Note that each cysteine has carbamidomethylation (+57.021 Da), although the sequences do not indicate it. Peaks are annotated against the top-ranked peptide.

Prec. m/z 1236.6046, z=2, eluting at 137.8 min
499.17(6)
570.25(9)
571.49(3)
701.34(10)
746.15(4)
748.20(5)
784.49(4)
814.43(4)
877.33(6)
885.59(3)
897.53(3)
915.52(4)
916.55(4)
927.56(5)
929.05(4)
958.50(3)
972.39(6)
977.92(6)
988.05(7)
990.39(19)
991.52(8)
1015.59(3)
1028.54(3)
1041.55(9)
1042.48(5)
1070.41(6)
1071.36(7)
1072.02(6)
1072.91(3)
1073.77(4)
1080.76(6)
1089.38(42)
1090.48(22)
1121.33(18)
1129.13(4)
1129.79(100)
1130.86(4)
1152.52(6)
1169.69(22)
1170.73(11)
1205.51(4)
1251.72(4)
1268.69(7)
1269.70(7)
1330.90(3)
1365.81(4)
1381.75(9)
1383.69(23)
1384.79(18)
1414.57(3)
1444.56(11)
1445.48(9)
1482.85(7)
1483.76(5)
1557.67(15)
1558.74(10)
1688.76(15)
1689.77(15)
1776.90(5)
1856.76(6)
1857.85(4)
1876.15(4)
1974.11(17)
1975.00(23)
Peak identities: 499.17 y5+, 784.49 y8+, 915.52 y9+, 1028.54 y10+, 1383.69 y13+, 1482.85 y14+, 748.20 b6+, 877.33 b7+, 990.39 b8+, 1089.38 b9+, 1444.56 b12+, 1557.67 b13+, 1688.76 b14+, 1974.11 b17+, 897.53 y9-H2O+, 1365.81 y13-H2O+, 972.39 b8-H2O+, 1071.36 b9-H2O+, 1856.76 b16-H2O+, 991.52 b8+ M+1, 1090.48 b9+ M+1, 1384.79 y13+ M+1, 1445.48 b12+ M+1, 1483.76 y14+ M+1, 1558.74 b13+ M+1, 1689.77 b14+ M+1, 1975.00 b17+ M+1
Suggested sequence: DIDCDEELVQNLLMSVVGQVPV, probability 90%
PTMs: only the fixed ones; Chemical formula: C105H174N26O38S2; Precursor mass error: +0.9 ppm; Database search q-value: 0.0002; Organism: Schizosaccharomyces pombe; Order taken from the database: D1-E6, Q10-L12, S15-V17, G18-V22

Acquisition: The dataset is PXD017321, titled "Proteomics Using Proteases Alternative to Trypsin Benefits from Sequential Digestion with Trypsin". The sample was obtained from Schizosaccharomyces pombe OY26. Fragmentation by CID; spectra measured on LTQ Orbitrap Elite. Fragment m/z values are accurate only to about 0.5.